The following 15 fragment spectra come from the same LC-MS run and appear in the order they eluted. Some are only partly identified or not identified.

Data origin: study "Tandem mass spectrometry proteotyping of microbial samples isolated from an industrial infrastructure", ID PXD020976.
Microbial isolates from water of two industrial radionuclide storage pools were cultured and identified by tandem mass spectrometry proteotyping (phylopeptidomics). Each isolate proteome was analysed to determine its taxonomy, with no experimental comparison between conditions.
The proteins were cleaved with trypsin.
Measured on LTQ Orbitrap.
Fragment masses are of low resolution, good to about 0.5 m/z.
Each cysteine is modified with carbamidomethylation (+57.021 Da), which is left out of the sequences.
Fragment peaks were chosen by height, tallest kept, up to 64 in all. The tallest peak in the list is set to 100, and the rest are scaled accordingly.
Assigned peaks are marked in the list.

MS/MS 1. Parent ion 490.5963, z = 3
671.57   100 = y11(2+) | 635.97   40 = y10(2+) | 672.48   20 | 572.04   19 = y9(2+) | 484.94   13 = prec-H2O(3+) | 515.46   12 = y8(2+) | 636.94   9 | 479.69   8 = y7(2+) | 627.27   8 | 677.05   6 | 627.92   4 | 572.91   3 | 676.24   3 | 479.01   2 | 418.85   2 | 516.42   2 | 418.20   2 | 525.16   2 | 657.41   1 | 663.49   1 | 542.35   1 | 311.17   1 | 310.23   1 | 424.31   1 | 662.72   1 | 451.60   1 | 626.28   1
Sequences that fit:
1. KAQIACQQPNRR | almost certain, 99%
Bonds covered: 5 of 11

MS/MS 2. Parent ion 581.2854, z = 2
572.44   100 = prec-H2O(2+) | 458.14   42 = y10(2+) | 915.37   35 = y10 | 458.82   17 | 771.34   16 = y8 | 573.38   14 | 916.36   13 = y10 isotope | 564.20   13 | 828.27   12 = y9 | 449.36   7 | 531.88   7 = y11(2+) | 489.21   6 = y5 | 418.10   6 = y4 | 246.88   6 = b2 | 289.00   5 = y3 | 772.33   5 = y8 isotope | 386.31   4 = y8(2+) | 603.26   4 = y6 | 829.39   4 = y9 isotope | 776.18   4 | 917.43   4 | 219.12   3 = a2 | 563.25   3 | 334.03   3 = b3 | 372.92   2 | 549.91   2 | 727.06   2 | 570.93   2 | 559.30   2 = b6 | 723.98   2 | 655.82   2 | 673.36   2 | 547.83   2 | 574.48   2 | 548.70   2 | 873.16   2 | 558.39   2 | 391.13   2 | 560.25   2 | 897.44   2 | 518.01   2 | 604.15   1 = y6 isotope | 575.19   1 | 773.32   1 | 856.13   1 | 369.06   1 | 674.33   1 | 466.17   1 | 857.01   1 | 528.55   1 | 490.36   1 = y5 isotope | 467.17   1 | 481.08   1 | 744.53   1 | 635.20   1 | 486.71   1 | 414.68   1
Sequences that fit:
1. VFSGPANAEGGR | almost certain, 99%
Bonds covered: 8 of 11

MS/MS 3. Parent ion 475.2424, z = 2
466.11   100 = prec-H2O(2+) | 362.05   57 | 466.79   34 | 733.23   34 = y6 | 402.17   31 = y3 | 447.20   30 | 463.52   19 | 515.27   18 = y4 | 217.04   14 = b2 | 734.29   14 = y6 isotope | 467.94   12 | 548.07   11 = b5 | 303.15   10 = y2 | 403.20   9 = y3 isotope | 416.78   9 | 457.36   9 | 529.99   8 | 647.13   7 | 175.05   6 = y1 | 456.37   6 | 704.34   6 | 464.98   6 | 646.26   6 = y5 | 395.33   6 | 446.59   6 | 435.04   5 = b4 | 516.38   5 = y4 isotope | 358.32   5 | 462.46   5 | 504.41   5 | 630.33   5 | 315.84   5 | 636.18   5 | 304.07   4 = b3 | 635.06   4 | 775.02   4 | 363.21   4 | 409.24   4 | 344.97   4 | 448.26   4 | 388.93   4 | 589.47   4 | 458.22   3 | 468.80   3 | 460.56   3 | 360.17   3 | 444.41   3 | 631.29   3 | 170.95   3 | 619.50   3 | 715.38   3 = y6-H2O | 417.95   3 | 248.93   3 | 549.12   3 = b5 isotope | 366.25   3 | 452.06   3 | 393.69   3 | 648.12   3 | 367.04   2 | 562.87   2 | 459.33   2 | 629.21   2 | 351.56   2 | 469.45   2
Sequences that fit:
1. TDSMIVQR | almost certain, 99%
Bonds covered: 6 of 7

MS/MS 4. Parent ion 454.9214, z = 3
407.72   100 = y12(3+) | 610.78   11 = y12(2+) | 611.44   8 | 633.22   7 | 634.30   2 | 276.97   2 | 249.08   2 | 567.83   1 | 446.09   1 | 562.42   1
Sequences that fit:
1. AAPASIDGHLALAR | about even, 60%

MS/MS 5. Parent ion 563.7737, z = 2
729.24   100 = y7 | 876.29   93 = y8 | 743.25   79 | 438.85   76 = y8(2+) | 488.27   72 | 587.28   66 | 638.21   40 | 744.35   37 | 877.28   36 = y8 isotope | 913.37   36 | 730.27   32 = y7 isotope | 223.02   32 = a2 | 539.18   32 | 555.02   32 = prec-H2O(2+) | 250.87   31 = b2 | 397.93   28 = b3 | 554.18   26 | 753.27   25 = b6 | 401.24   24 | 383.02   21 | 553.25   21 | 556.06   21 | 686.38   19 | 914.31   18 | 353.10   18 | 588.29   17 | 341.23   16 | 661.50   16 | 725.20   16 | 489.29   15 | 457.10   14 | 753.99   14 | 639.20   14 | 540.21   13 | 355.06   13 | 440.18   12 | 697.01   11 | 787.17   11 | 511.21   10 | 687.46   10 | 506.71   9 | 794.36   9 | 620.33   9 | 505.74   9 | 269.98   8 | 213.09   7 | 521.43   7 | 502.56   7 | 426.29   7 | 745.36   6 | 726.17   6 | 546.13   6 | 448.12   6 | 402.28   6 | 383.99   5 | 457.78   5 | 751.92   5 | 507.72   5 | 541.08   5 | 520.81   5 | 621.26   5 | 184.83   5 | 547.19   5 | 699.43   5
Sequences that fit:
1. SYFPEELGGK | more likely than not, 70%

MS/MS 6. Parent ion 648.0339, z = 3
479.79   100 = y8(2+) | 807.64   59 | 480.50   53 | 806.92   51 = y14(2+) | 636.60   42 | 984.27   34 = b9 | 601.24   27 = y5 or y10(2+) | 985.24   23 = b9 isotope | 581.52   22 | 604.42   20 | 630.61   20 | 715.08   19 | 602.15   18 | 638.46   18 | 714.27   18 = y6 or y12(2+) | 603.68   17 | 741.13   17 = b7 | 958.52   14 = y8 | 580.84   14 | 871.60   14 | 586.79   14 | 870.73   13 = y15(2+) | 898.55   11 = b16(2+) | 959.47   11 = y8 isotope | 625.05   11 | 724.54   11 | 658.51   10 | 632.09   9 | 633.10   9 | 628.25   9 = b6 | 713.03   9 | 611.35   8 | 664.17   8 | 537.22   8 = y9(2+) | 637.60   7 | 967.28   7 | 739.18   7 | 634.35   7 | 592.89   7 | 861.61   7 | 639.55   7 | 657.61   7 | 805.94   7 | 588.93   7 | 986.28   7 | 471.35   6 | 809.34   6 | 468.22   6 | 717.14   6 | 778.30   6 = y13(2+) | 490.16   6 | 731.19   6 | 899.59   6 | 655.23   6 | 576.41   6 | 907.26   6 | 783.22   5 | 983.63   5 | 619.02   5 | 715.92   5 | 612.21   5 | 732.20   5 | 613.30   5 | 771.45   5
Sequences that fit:
1. SNKGQLLQDPFLNALRK | almost certain, 99%
Bonds covered: 8 of 16

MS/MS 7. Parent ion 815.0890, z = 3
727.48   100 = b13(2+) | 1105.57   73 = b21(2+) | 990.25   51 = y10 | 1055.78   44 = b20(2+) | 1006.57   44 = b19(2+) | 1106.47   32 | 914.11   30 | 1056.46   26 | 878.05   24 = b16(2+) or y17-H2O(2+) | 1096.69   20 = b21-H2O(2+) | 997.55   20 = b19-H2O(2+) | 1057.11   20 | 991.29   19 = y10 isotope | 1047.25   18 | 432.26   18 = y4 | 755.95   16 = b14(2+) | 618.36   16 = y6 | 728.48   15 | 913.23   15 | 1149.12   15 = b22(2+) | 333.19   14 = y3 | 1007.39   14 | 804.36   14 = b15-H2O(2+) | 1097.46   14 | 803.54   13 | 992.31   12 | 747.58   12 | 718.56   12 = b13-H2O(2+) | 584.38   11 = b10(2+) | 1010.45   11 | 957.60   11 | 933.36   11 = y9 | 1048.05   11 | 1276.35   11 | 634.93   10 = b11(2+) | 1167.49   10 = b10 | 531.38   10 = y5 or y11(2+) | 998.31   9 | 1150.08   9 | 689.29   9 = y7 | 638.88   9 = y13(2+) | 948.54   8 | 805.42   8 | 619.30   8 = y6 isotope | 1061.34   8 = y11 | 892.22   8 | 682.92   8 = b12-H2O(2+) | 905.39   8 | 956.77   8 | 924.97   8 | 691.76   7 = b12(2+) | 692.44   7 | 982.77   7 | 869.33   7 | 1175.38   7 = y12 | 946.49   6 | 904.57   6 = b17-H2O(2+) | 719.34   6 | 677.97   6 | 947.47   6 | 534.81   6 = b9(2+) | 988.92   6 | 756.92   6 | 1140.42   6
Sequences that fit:
1. AMEEPLRQIVTNAGDEASVVVSK | almost certain, 99%
Bonds covered: 12 of 22

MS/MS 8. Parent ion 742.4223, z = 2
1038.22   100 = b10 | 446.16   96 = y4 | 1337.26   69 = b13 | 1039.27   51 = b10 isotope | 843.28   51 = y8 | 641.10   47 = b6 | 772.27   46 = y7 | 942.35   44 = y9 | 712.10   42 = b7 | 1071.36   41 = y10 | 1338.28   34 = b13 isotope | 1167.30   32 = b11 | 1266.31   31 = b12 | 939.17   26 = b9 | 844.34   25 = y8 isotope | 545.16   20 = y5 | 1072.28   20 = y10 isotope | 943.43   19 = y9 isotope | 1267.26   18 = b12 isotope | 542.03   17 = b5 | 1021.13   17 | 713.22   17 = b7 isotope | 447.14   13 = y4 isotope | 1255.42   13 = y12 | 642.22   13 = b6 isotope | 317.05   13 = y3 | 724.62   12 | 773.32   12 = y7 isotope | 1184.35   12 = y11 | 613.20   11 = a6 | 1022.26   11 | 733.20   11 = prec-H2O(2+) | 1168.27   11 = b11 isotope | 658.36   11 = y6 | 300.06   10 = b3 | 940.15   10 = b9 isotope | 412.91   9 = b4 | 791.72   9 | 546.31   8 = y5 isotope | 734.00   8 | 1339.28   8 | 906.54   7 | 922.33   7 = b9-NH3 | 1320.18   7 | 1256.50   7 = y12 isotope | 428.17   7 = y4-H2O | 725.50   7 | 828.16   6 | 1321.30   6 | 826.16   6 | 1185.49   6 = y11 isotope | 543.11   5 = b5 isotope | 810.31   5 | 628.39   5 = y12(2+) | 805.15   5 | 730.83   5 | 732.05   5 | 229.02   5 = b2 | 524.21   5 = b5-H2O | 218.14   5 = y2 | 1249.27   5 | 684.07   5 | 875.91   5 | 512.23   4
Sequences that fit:
1. VEALEVANLVEVAK | almost certain, 99%
Bonds covered: 12 of 13

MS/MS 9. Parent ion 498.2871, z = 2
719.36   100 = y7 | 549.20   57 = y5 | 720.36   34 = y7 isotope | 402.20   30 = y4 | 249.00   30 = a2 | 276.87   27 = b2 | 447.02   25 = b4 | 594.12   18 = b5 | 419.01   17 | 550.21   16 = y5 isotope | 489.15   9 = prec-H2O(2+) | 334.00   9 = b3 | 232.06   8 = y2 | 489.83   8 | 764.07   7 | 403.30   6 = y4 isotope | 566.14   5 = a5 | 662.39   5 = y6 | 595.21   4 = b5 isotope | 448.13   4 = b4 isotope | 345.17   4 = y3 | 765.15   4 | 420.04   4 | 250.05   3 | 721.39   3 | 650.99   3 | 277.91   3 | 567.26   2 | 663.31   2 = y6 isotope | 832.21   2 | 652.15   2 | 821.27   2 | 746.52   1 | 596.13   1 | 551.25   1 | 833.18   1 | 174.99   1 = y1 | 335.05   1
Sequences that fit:
1. YLGLFGIGR | almost certain, 99%
Bonds covered: 7 of 8

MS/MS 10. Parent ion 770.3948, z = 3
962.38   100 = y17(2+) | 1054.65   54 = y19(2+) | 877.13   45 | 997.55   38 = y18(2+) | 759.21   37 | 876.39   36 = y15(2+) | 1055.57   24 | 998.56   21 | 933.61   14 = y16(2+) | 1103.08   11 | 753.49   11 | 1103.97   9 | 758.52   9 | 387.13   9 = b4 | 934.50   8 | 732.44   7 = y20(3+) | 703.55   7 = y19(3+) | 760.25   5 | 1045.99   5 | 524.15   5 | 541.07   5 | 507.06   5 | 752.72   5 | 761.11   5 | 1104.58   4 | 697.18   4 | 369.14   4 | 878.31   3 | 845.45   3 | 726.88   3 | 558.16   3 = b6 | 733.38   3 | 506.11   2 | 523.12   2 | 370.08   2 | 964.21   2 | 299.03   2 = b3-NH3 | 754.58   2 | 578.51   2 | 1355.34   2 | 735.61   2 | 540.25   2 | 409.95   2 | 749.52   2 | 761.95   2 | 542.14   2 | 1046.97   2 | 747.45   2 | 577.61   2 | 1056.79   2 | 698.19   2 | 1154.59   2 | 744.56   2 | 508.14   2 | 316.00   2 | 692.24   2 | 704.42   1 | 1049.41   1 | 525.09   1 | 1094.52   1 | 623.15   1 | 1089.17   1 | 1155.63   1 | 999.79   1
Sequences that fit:
1. NSNAGNPWLFVVGTDYALSKR | highly likely, 90%
Bonds covered: 6 of 20

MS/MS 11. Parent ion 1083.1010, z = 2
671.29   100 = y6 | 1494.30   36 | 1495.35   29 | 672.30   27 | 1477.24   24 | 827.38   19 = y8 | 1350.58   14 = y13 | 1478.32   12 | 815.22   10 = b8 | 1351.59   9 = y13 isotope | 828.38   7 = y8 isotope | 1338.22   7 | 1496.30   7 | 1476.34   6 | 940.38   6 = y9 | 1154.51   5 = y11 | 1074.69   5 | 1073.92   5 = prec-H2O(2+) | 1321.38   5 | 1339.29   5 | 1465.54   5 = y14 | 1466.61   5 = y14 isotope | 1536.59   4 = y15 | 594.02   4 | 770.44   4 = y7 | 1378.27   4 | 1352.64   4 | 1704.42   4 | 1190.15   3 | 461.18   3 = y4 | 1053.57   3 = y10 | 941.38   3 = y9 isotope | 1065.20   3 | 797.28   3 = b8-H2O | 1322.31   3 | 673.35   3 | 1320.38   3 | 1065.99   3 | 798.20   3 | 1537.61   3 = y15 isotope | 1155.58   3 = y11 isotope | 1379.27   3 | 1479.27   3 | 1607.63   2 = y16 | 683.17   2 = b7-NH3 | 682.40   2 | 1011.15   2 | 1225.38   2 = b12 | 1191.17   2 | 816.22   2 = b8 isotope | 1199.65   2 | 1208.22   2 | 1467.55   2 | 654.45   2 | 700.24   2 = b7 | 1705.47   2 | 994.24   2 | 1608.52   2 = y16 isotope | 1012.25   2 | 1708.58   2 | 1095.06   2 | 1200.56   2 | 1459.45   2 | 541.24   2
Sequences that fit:
1. QTNLTAADPVTLLGVPIGTQR | almost certain, 99%
Bonds covered: 11 of 20

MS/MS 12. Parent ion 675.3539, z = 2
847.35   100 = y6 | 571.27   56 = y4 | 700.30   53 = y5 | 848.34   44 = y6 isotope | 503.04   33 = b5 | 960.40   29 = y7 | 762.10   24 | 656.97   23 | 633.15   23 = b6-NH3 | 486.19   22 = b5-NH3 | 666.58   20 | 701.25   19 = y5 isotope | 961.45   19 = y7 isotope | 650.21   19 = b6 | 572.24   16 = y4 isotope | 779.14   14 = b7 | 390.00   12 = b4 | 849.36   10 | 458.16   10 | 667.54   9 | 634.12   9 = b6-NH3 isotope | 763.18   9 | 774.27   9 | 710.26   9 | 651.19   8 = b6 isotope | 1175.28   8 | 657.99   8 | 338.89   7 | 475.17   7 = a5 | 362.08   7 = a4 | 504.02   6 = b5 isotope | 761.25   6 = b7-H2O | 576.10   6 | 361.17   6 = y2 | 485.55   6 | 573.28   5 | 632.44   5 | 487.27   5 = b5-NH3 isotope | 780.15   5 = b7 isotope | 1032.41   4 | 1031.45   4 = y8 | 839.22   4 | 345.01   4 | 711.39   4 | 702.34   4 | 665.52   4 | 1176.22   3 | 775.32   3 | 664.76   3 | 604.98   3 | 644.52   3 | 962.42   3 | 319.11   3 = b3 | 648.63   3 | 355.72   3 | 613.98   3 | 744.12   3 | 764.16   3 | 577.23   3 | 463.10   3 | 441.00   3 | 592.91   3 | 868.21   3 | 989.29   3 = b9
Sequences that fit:
1. FGNALFEPLWR | almost certain, 99%
Bonds covered: 6 of 10

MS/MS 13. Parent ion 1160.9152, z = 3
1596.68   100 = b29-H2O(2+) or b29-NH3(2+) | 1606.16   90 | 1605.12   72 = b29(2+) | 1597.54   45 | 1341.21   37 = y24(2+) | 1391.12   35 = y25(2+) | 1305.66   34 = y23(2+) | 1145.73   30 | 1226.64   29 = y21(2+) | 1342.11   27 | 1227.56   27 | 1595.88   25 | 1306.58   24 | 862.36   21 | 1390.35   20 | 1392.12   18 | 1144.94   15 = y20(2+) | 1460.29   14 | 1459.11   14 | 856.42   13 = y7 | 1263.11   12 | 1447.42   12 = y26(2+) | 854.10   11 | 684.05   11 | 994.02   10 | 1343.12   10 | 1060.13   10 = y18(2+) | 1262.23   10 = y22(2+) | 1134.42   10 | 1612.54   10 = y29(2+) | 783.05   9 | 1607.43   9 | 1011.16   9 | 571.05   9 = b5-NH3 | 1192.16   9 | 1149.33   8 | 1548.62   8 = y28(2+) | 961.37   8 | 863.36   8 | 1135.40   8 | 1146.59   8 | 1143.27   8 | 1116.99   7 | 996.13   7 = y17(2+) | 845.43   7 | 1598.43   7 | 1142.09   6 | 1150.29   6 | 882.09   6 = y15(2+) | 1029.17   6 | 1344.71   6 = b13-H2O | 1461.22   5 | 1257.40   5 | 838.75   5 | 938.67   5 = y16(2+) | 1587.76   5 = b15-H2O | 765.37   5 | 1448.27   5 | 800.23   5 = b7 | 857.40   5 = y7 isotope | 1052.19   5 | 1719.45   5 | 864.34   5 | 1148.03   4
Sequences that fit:
1. QEQSDIVASAYGIQDLSFGPEYLIPKPFDPR | almost certain, 99%
Bonds covered: 15 of 30

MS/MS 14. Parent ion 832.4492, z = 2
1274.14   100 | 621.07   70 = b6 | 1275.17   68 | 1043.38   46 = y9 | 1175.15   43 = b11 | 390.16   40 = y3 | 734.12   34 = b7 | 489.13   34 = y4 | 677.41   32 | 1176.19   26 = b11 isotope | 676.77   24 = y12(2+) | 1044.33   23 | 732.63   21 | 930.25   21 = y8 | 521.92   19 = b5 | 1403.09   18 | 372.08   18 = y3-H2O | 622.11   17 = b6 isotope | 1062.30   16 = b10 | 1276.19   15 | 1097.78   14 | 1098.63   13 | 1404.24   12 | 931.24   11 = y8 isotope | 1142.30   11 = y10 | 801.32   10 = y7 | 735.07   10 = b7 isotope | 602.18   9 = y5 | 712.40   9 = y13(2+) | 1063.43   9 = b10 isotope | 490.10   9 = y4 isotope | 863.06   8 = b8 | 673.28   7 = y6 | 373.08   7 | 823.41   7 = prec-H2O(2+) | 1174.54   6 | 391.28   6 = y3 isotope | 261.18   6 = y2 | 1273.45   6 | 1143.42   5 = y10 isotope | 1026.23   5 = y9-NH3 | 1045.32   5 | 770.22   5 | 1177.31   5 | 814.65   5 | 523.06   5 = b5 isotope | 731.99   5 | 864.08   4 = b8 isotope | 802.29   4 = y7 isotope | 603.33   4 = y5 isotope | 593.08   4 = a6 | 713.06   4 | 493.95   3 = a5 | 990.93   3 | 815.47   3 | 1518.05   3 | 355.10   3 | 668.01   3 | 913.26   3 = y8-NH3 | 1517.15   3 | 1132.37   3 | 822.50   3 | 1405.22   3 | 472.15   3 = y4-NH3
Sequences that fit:
1. [Gln->pyro-Glu]-QEAPLVLEQALVENK | almost certain, 99%
Bonds covered: 11 of 14

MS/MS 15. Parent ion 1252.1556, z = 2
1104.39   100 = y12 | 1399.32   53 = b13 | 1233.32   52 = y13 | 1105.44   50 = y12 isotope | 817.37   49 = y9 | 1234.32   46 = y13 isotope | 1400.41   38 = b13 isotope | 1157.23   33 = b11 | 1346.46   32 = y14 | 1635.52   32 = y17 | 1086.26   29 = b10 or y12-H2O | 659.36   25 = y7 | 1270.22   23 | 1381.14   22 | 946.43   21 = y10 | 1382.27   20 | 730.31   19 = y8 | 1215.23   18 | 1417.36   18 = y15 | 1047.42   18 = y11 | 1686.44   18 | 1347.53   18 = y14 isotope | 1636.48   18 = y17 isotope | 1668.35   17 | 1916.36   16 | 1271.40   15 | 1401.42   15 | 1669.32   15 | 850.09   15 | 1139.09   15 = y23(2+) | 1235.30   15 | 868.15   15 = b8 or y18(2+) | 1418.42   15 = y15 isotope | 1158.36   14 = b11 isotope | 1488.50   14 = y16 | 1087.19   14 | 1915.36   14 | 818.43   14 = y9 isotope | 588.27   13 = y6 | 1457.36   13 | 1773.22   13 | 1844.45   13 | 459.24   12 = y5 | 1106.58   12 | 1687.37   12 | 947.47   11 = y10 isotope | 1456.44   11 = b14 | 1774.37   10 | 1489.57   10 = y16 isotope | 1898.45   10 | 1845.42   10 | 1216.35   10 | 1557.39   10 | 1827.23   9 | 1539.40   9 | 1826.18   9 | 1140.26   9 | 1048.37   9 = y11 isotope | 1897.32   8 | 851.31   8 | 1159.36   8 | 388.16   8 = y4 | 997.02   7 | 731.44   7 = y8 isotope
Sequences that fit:
1. ILVDQLSVFAALEGTESAAEAAAAR | almost certain, 99%
Bonds covered: 15 of 24